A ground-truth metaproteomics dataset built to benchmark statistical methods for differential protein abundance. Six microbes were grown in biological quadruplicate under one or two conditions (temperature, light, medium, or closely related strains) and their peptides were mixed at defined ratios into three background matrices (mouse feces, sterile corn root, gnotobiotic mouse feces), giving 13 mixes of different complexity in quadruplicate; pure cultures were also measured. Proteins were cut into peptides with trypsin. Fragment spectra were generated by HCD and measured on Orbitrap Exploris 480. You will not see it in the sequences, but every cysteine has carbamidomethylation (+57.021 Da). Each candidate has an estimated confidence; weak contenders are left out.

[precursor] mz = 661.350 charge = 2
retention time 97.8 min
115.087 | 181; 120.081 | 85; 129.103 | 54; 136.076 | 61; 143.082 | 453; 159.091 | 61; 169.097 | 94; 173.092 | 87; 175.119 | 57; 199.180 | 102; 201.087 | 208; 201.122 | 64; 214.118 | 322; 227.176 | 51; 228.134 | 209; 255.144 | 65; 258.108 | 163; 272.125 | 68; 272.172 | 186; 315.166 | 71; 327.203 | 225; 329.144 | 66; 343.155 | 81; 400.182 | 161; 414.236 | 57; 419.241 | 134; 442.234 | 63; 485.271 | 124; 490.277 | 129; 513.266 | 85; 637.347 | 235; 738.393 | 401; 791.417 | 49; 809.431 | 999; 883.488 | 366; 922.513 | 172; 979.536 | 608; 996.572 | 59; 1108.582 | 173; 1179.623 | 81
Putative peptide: AAAEGIATFAFPR
Conf.: confident, 99%
Mods: none; Molecular formula: C61H92N16O17; Theoretical neutral mass: 1320.6826 Da; Cleavages seen: 11 of 12
Peak assignments: y7 = 809.431; y9 = 979.536; b2 = 143.082; y6 = 738.393; b3 = 214.118; y5 = 637.347; int AE = 201.087; y2 = 272.172; a2 = 115.087; y10 = 1108.582; y8 = 922.513; int AEG = 258.108; b5 = 400.182; y3 = 419.241; y4 = 490.277; a6 = 485.271; int AT = 173.092; imm. F = 120.081; b6 = 513.266; y11 = 1179.623; int AAE = 272.125; int AAEG = 329.144; y2-17 = 255.144; y1 = 175.119; y7-18 = 791.417